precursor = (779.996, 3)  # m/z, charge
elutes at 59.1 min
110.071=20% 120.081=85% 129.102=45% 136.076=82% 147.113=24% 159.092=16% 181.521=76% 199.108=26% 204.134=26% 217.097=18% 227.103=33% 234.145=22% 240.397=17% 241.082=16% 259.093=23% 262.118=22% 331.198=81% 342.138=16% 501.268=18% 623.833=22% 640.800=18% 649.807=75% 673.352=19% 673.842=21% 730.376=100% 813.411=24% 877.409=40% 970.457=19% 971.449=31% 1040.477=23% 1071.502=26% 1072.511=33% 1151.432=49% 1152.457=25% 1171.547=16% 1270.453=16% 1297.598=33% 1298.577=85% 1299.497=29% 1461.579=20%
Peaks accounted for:
Imm-F 120.081
y1-H2O 129.102
Imm-Y 136.076
y1 147.113
y2 234.145
y3 331.198
y6 673.352
y7 730.376
y8-CH4SO 813.411
y8 877.409
y9 1040.477
b9 1151.432
b11 1461.579
Peptide: FKEEEEEDDFYM(ox)GDLNPSK
Confidence: 90%
Modifications: oxidation on M12
Molecular formula: C101H144N22O40S
Share of listed intensity explained: 44%
Backbone bonds with an ion: 8 of 18
Protein match: Eukaryotic translation initiation factor 3 subunit G (TGME49_294670, A0A125YLN3)
Neutral mass: 2336.966 Da

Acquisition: Taxon: Toxoplasma gondii ME49. Experimental condition: strain: ME49; extract: in-gel tryptic digest. The digesting enzyme was trypsin. Acquired on Orbitrap Eclipse.